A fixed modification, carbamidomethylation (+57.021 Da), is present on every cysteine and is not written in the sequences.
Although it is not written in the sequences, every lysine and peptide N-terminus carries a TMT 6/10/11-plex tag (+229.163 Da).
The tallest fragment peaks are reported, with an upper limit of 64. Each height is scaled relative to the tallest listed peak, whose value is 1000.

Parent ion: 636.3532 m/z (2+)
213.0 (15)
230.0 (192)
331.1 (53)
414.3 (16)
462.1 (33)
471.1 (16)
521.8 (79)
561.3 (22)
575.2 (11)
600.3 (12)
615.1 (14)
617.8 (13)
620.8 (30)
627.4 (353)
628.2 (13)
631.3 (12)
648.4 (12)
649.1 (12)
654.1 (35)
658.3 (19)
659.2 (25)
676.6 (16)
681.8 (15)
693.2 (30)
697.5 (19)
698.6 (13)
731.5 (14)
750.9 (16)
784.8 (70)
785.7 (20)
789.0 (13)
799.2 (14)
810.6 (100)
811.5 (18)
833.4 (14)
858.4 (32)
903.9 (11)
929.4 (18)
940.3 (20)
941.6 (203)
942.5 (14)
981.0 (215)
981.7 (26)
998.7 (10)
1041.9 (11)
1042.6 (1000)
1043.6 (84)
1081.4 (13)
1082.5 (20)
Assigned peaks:
ion	m/z
y2	230.0
y3	331.1
y4	462.1
y7	858.4
b5	810.6
b6	941.6
b7	1042.6
prec-H2O++	627.4
b5 M+1	811.5
b6 M+1	942.5
b7 M+1	1043.6
Candidate: IAPWIMTPN
P(correct): 0.99
Modifications: only the fixed ones; Theoretical neutral mass: 1270.6947 Da; Mass error: -2.2 ppm; Source protein: Protein-arginine deiminase type-2 (PADI2, Q9Y2J8); Position in protein: 294-302; Species: Homo sapiens; Termini: one end was not made by the enzyme; Residues the ladder does not order: I1-A2, P3-I5, P8-N9

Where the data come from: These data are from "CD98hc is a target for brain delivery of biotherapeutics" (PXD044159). organism=Homo sapiens. The peptides come from proteins digested with trypsin. The peptide ions were fragmented by CID; the mass spectrometer was Orbitrap Fusion. Expect fragment mass errors of up to 0.5 m/z.